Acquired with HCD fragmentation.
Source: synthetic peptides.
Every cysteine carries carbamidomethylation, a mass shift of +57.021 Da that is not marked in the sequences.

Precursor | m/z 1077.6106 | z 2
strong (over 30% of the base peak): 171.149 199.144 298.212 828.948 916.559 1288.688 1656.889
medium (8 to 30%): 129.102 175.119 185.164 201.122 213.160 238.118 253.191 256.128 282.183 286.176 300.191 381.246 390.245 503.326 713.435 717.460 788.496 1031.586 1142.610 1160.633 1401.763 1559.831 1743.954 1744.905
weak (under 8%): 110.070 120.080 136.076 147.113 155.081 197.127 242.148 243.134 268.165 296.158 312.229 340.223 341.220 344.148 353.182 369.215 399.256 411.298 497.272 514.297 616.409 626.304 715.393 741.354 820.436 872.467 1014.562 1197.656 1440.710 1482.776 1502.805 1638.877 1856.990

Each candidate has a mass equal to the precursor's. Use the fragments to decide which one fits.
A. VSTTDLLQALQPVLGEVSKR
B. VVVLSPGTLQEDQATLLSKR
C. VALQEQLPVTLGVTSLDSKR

B = VVVLSPGTLQEDQATLLSKR. For the b and y ions, the match counts are 2 for A, 20 for B and 2 for C.

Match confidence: 0.99
Annotated peaks:
155.081 internal PG
171.149 a2
175.119 y1
185.164 internal VL-CO
199.144 b2
201.122 internal LS
213.160 internal VL
238.118 internal PGT-H2O
242.148 internal LQ
256.128 internal PGT
268.165 internal ATL-H2O
282.183 internal VLS-H2O
286.176 internal ATL
298.212 b3
300.191 internal VLS
312.229 internal VVL
369.215 internal PGTL
390.245 y3
411.298 b4
497.272 internal PGTLQ
503.326 y4
616.409 y5
717.460 y6
788.496 y7
820.436 y15-NH3++
828.948 y15++
872.467 y16++
916.559 y8
1014.562 y9-NH3
1031.586 y9
1142.610 y10-H2O
1160.633 y10
1288.688 y11
1401.763 y12
1502.805 y13
1559.831 y14
1638.877 y15-H2O
1656.889 y15
1856.990 y17